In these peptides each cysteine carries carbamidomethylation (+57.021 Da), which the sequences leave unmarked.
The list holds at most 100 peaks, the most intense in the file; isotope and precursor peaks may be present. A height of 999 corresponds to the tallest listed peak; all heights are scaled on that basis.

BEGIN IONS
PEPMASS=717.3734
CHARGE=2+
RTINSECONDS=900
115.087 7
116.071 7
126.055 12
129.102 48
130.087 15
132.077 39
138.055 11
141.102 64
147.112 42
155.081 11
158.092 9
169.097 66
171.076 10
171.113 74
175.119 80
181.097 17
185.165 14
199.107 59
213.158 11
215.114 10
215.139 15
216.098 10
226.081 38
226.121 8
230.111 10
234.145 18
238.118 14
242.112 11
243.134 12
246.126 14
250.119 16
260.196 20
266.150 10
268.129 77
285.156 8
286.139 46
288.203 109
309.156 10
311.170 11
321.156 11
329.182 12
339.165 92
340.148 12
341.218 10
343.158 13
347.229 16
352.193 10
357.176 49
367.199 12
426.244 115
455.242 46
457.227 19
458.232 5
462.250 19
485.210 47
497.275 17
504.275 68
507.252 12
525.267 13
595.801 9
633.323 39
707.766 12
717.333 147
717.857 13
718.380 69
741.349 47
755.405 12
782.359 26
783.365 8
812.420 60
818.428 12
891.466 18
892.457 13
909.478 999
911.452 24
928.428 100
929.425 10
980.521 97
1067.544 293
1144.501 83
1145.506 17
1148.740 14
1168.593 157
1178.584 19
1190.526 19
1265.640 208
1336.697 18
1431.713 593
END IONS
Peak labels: [(175.119, "y1 +R"), (426.244, "y4 +GPP"), (755.405, "y7 +TVE"), (812.420, "y8 +G"), (909.478, "y9 +P"), (455.242, "y9(2+)"), (980.521, "y10 +A"), (1067.544, "y11 +S"), (1168.593, "y12 +T"), (1265.640, "y13 +P"), (633.323, "y13(2+)"), (1336.697, "y14 +A"), (169.097, "b2 +PA"), (266.150, "b3 +P"), (367.199, "b4 +T"), (525.267, "b6 +SA"), (158.092, "y1-NH3"), (352.193, "y3-NH3"), (891.466, "y9-H2O"), (892.457, "y9-NH3"), (507.252, "b6-H2O"), (141.102, "a2"), (155.081, "int PG"), (171.113, "int PT-CO"), (181.097, "int PT-H2O"), (199.107, "int PT"), (268.129, "int PTS-H2O"), (286.139, "int PTS"), (357.176, "int APTS")]
Candidate sequences: {"PAPTSAPGTVEGPPR": "99%"}
Modified residues: none | Formula: C62H100N18O21 | Precursor error: +0.8 ppm | Backbone bonds with an ion: 10 of 14 | Source protein: Synaptosomal-associated protein (LOC411114, A0A7M7GVB5) | Location: 2-16 | Observed mass: 1432.732 Da

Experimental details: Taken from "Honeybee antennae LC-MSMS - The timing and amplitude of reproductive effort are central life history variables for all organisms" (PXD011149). The analysed material came from Apis mellifera. The protein sample was treated with trypsin for digestion. MS/MS acquired on Q Exactive.